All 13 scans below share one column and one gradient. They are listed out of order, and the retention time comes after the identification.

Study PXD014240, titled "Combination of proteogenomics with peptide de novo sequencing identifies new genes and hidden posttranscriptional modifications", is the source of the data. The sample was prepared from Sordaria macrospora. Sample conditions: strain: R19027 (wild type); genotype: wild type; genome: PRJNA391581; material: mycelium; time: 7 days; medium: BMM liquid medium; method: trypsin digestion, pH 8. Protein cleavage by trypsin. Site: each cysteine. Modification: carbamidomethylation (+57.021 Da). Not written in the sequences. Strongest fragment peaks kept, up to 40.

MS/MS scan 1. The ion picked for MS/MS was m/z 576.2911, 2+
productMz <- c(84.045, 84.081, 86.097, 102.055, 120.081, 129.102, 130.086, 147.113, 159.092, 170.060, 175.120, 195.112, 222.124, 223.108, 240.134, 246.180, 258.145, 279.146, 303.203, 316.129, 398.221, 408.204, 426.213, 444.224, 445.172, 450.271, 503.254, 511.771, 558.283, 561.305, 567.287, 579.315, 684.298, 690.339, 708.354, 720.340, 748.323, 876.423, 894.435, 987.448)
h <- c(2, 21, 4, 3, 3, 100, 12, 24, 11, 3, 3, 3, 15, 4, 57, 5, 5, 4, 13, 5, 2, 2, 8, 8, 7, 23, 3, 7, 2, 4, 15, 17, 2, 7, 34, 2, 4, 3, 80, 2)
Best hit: EKWEEFGVK
Confidence: 99%
Peak annotations: 147.113 is y1 +K, 246.180 is y2 +V, 303.203 is y3 +G, 450.271 is y4 +F, 579.315 is y5 +E, 708.354 is y6 +E, 894.435 is y7 +W, 511.771 is y8^2 +K, 258.145 is b2 +EK, 444.224 is b3 +W, 129.102 is y1-H2O, 130.086 is y1-NH3, 561.305 is y5-H2O, 690.339 is y6-H2O, 876.423 is y7-H2O, 503.254 is y8-NH3^2, 240.134 is b2-H2O, 426.213 is b3-H2O, 684.298 is b5-H2O, 987.448 is b8-H2O, 102.055 is a1, 567.287 is prec-H2O^2, 316.129 is int WE, 445.172 is int WEE, 84.045 is Imm-E-H2O, 84.081 is Imm-K-NH3, 120.081 is Imm-F, 159.092 is Imm-W
tR = 30.0 min

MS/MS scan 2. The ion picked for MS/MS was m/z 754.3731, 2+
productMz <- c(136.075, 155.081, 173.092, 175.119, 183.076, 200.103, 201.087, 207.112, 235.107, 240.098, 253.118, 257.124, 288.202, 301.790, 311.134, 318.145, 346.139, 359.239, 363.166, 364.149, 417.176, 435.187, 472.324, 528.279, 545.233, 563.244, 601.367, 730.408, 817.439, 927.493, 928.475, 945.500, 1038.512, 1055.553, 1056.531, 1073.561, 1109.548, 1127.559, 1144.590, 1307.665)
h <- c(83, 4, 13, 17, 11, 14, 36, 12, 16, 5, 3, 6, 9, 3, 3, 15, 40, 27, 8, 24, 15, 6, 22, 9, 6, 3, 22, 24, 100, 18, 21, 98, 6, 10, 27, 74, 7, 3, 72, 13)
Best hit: EAYAQQSEEIALR
Confidence: 99%
Peak annotations: 175.119 is y1 +R, 288.202 is y2 +L, 359.239 is y3 +A, 472.324 is y4 +I, 601.367 is y5 +E, 730.408 is y6 +E, 817.439 is y7 +S, 945.500 is y8 +Q, 1073.561 is y9 +Q, 1144.590 is y10 +A, 1307.665 is y11 +Y, 201.087 is b2 +EA, 364.149 is b3 +Y, 435.187 is b4 +A, 563.244 is b5 +Q, 927.493 is y8-H2O, 928.475 is y8-NH3, 1055.553 is y9-H2O, 1056.531 is y9-NH3, 528.279 is y9-H2O^2, 1127.559 is y10-NH3, 183.076 is b2-H2O, 346.139 is b3-H2O, 417.176 is b4-H2O, 545.233 is b5-H2O, 173.092 is a2, 200.103 is int AQ, 207.112 is int AY-CO, 235.107 is int AY, 257.124 is int QQ, 363.166 is int YAQ, 136.075 is Imm-Y
tR = 36.9 min

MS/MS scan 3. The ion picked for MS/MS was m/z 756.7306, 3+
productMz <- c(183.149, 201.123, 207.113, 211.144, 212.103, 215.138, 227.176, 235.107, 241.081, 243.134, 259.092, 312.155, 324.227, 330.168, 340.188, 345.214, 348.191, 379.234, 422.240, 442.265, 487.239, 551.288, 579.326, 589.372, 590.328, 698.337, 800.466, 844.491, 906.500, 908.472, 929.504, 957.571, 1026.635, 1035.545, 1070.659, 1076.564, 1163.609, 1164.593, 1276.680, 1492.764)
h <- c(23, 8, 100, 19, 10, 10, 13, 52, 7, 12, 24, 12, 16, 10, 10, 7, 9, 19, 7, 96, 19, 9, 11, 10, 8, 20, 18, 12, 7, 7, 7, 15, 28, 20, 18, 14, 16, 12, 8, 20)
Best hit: SFLESLVDTLQEDVLHPPTK
Confidence: 99%
Peak annotations: 345.214 is y3 +PTK, 442.265 is y4 +P, 579.326 is y5 +H, 906.500 is y8 +DVL, 1035.545 is y9 +E, 1163.609 is y10 +Q, 1276.680 is y11 +L, 1492.764 is y13 +DT, 235.107 is b2 +SF, 348.191 is b3 +L, 207.113 is a2, 201.123 is int SL, 215.138 is int TL, 243.134 is int LE, 312.155 is int LES-H2O, 330.168 is int LES
tR = 107.9 min

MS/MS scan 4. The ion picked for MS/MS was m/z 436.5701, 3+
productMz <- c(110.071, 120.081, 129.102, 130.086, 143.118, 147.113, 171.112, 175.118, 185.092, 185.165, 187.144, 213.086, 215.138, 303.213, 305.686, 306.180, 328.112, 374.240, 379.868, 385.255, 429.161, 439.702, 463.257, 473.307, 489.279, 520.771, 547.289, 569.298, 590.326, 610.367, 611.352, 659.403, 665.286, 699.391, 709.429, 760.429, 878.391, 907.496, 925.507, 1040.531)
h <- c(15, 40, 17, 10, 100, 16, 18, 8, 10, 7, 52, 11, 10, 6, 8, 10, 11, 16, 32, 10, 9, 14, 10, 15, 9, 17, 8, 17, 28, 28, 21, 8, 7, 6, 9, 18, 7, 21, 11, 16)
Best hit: GLPDDTVHVNIK
Confidence: 99%
Peak annotations: 147.113 is y1 +K, 374.240 is y3 +NI, 473.307 is y4 +V, 610.367 is y5 +H, 305.686 is y5^2, 709.429 is y6 +V, 925.507 is y8 +DT, 463.257 is y8^2, 1040.531 is y9 +D, 520.771 is y9^2, 569.298 is y10^2 +P, 379.868 is y10^3, 171.112 is b2 +GL, 129.102 is y1-H2O, 130.086 is y1-NH3, 907.496 is y8-H2O, 143.118 is a2, 185.092 is int PD-CO, 213.086 is int PD, 328.112 is int PDD, 429.161 is int PDDT, 665.286 is int PDDTVH, 110.071 is Imm-H
tR = 35.2 min

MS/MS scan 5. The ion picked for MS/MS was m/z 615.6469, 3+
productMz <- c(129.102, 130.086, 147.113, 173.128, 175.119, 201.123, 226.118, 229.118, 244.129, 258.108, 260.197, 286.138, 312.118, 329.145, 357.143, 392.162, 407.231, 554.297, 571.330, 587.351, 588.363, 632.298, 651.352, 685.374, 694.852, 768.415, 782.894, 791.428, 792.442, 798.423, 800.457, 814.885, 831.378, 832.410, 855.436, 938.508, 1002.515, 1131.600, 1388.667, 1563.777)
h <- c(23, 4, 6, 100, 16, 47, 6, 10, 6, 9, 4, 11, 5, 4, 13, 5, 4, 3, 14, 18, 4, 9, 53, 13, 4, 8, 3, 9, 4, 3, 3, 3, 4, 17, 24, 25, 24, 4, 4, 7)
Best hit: SLQEAADKFGFPFM[Oxidation]LK
Confidence: 99%
Peak annotations: 147.113 is y1 +K, 260.197 is y2 +L, 407.231 is y3 +M[Oxidation], 554.297 is y4 +F, 651.352 is y5 +P, 798.423 is y6 +F, 855.436 is y7 +G, 1002.515 is y8 +F, 201.123 is b2 +SL, 129.102 is y1-H2O, 130.086 is y1-NH3, 587.351 is y5-CH4SO, 938.508 is y8-CH4SO, 173.128 is a2, 244.129 is int DK, 258.108 is int QE, 329.145 is int QEA, 392.162 is int PFM[Oxidation]
Apparently also in the isolation window: DLGLM[Oxidation]NPWLR (2+), giving 175.119 is y1, 229.118 is b2, 286.138 is b3, 571.330 is y4, 685.374 is y5, 832.410 is y6
tR = 73.1 min

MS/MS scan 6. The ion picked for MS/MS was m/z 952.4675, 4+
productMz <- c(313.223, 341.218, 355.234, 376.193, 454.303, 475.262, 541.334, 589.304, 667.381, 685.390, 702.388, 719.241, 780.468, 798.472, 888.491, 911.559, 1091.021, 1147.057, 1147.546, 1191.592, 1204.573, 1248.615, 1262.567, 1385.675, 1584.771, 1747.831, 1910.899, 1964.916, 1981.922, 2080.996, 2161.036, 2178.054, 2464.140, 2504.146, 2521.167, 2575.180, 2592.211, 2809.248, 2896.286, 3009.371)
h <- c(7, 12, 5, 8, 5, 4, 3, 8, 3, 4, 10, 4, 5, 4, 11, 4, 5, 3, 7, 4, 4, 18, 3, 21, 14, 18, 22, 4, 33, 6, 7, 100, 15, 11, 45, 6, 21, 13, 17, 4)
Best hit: AVAVLSGSLLSGCAGGNDPVAYYAQHGTSDSVLNVSGGR
Confidence: 99%
Peak annotations: 376.193 is y4, 475.262 is y5 +V, 589.304 is y6 +N, 702.388 is y7 +L, 888.491 is y9 +SV, 1191.592 is y12 +TSD, 1248.615 is y13 +G, 1385.675 is y14 +H, 1584.771 is y16 +AQ, 1747.831 is y17 +Y, 1910.899 is y18 +Y, 1981.922 is y19 +A, 2080.996 is y20 +V, 2178.054 is y21 +P, 2464.140 is y24 +GND, 2521.167 is y25 +G, 2592.211 is y26 +A, 2809.248 is y28 +GC, 2896.286 is y29 +S, 3009.371 is y30 +L, 341.218 is b4, 454.303 is b5 +L, 541.334 is b6 +S, 685.390 is b8 +GS, 798.472 is b9 +L, 911.559 is b10 +L, 1964.916 is y19-NH3, 2161.036 is y21-NH3, 2504.146 is y25-NH3, 2575.180 is y26-NH3, 667.381 is b8-H2O, 780.468 is b9-H2O, 313.223 is a4
tR = 78.3 min

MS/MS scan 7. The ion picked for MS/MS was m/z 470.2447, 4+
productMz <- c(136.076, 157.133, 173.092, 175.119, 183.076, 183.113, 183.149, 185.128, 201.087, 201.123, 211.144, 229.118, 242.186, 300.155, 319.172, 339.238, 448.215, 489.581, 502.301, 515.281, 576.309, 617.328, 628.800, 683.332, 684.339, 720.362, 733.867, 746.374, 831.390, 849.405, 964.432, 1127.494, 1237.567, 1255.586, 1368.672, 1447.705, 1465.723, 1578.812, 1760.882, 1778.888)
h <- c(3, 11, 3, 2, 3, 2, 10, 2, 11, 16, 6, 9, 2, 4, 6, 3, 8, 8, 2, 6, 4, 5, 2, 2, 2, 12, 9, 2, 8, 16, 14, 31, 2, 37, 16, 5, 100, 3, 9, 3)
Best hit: VEAIPLKYDEGSKEGSR
Confidence: 99%
Peak annotations: 175.119 is y1 +R, 319.172 is y3 +GS, 448.215 is y4 +E, 576.309 is y5 +K, 720.362 is y7 +GS, 849.405 is y8 +E, 964.432 is y9 +D, 1127.494 is y10 +Y, 1255.586 is y11 +K, 1368.672 is y12 +L, 1465.723 is y13 +P, 1578.812 is y14 +I, 1778.888 is y16 +EA, 229.118 is b2 +VE, 300.155 is b3 +A, 515.281 is b9^2, 831.390 is y8-H2O, 1237.567 is y11-H2O, 1447.705 is y13-H2O, 1760.882 is y16-H2O, 201.123 is a2, 157.133 is int AI-CO, 173.092 is int EA-CO, 183.076 is int EA-H2O, 183.149 is int IP-CO, 185.128 is int AI, 201.087 is int EA, 211.144 is int IP, 242.186 is int LK, 339.238 is int PLK, 502.301 is int PLKY, 617.328 is int PLKYD, 746.374 is int PLKYDE, 136.076 is Imm-Y
tR = 26.2 min

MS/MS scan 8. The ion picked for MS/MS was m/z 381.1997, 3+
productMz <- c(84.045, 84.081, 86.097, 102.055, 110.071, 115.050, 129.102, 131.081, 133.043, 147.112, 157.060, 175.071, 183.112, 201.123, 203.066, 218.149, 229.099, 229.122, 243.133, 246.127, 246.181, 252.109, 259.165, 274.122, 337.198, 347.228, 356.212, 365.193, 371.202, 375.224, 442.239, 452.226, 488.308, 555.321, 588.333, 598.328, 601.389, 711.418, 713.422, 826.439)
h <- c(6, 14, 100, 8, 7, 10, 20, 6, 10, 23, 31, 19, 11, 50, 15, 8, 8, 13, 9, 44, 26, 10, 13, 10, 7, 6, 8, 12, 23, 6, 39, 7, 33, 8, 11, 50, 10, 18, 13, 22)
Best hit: SDLDLGGHLSK
Confidence: 99%
Peak annotations: 147.112 is y1 +K, 347.228 is y3 +LS, 598.328 is y6 +GGH, 711.418 is y7 +L, 356.212 is y7^2, 826.439 is y8 +D, 203.066 is b2 +SD, 129.102 is y1-H2O, 175.071 is a2, 252.109 is int GGH, 365.193 is int LGGH, 84.081 is Imm-K-NH3, 86.097 is Imm-L/I, 110.071 is Imm-H
Apparently also in the isolation window: RVDALEQIAK (3+), giving 218.149 is y2, 371.202 is b3, 442.239 is b4, 555.321 is b5, 588.333 is y5
tR = 25.4 min

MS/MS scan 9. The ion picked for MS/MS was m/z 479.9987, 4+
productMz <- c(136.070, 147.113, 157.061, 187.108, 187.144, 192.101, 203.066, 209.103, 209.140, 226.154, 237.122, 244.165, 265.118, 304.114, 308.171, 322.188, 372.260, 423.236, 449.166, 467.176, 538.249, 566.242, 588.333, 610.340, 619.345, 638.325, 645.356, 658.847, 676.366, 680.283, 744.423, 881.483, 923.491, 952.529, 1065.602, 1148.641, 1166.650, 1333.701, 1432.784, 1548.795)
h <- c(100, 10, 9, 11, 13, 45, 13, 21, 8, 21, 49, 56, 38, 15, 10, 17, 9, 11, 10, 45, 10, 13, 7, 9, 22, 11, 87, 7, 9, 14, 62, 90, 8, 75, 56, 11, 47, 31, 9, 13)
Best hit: YTSDVNATLAHVGSEKPK
Confidence: 99%
Peak annotations: 147.113 is y1 +K, 244.165 is y2 +P, 372.260 is y3 +K, 588.333 is y5 +SE, 645.356 is y6 +G, 744.423 is y7 +V, 881.483 is y8 +H, 1065.602 is y10 +LA, 1166.650 is y11 +T, 619.345 is y12^2 +A, 676.366 is y13^2 +N, 265.118 is b2 +YT, 467.176 is b4 +SD, 566.242 is b5 +V, 680.283 is b6 +N, 226.154 is y2-H2O, 1148.641 is y11-H2O, 610.340 is y12-H2O^2, 1432.784 is y14-H2O, 1548.795 is y15-NH3, 449.166 is b4-H2O, 237.122 is a2, 538.249 is a5, 203.066 is int SD, 209.103 is int AH, 304.114 is int TSD, 308.171 is int AHV, 322.188 is int LAH, 423.236 is int TLAH
tR = 26.6 min

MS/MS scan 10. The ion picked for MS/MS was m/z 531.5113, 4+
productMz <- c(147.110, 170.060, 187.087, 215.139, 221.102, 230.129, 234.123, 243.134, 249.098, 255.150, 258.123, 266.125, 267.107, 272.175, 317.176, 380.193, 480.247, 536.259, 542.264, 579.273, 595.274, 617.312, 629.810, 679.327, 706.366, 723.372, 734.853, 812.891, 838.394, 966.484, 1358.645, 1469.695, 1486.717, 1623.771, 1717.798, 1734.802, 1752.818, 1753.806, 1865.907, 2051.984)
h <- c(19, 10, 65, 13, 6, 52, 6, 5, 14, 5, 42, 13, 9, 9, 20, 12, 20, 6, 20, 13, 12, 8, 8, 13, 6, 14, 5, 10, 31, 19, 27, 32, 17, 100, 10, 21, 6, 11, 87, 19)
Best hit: AWLEHQTSGFKDKDGFEK
Confidence: 99%
Peak annotations: 480.247 is y4, 595.274 is y5 +D, 723.372 is y6 +K, 838.394 is y7 +D, 966.484 is y8 +K, 1358.645 is y12, 1486.717 is y13 +Q, 1623.771 is y14 +H, 1752.818 is y15 +E, 1865.907 is y16 +L, 2051.984 is y17 +W, 258.123 is b2 +AW, 579.273 is b10^2, 1469.695 is y13-NH3, 734.853 is y13-H2O^2, 1734.802 is y15-H2O, 230.129 is a2, 215.139 is int LE-CO, 243.134 is int LE, 249.098 is int EH-H2O, 266.125 is int HQ, 267.107 is int EH, 380.193 is int LEH
tR = 27.3 min

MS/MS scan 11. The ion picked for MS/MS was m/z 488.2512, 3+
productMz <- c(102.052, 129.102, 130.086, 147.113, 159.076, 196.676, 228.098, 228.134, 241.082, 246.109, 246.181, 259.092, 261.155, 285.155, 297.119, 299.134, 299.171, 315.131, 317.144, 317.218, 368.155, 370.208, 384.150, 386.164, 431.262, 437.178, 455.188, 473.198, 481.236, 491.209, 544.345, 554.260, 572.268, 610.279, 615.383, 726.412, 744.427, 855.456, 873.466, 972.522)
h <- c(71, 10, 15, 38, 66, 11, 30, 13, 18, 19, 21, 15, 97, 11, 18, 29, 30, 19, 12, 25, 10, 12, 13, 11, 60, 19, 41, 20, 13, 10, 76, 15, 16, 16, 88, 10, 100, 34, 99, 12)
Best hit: SASASSVEEALNAVK
Confidence: 99%
Peak annotations: 147.113 is y1 +K, 246.181 is y2 +V, 317.218 is y3 +A, 431.262 is y4 +N, 544.345 is y5 +L, 615.383 is y6 +A, 744.427 is y7 +E, 873.466 is y8 +E, 159.076 is b2 +SA, 246.109 is b3 +S, 317.144 is b4 +A, 491.209 is b6 +SS, 129.102 is y1-H2O, 130.086 is y1-NH3, 726.412 is y7-H2O, 855.456 is y8-H2O, 228.098 is b3-H2O, 299.134 is b4-H2O, 386.164 is b5-H2O, 473.198 is b6-H2O, 572.268 is b7-H2O, 228.134 is int LN, 241.082 is int EE-H2O, 259.092 is int EE, 285.155 is int NAV, 299.171 is int ALN, 370.208 is int ALNA
tR = 49.2 min

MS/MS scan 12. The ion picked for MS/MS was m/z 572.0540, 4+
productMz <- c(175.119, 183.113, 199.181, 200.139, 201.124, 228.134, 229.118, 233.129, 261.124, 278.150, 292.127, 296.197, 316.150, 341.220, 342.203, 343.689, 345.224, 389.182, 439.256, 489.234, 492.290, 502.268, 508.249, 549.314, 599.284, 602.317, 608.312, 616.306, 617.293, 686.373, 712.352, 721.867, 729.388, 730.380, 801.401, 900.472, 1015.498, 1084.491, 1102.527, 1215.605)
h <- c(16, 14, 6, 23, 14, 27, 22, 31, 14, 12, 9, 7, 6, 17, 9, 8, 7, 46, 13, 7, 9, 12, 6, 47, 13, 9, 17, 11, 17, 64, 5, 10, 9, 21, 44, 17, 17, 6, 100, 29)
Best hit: LDIPYQINLLSDVDHGFAVR
Confidence: 99%
Peak annotations: 175.119 is y1 +R, 345.224 is y3 +AV, 492.290 is y4 +F, 549.314 is y5 +G, 686.373 is y6 +H, 343.689 is y6^2, 801.401 is y7 +D, 900.472 is y8 +V, 1015.498 is y9 +D, 508.249 is y9^2, 1102.527 is y10 +S, 1215.605 is y11 +L, 608.312 is y11^2, 721.867 is y13^2 +NL, 229.118 is b2 +LD, 342.203 is b3 +I, 439.256 is b4 +P, 602.317 is b5 +Y, 730.380 is b6 +Q, 201.124 is a2, 200.139 is int IN-CO, 228.134 is int IN, 233.129 is int PY-CO, 261.124 is int PY, 292.127 is int YQ, 316.150 is int LSD, 341.220 is int INL, 389.182 is int PYQ, 489.234 is int DIPY, 502.268 is int IPYQ, 616.306 is int PYQIN, 729.388 is int PYQINL
tR = 90.5 min

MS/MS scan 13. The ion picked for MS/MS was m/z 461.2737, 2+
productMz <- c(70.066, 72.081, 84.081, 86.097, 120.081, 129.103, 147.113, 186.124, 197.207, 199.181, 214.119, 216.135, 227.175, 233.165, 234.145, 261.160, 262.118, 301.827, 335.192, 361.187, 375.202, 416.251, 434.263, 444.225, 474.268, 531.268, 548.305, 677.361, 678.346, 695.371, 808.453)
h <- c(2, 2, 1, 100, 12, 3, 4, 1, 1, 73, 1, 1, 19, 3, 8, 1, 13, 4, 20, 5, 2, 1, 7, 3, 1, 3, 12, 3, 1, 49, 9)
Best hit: LLFNVTSK
Confidence: 99%
Peak annotations: 147.113 is y1 +K, 234.145 is y2 +S, 335.192 is y3 +T, 434.263 is y4 +V, 548.305 is y5 +N, 695.371 is y6 +F, 808.453 is y7 +L, 227.175 is b2 +LL, 129.103 is y1-H2O, 216.135 is y2-H2O, 416.251 is y4-H2O, 677.361 is y6-H2O, 678.346 is y6-NH3, 199.181 is a2, 186.124 is int NV-CO, 214.119 is int NV, 233.165 is int LF-CO, 261.160 is int LF, 262.118 is int FN, 361.187 is int FNV, 375.202 is int LFN, 474.268 is int LFNV, 72.081 is Imm-V, 84.081 is Imm-K-NH3, 86.097 is Imm-L/I, 120.081 is Imm-F
tR = 43.1 min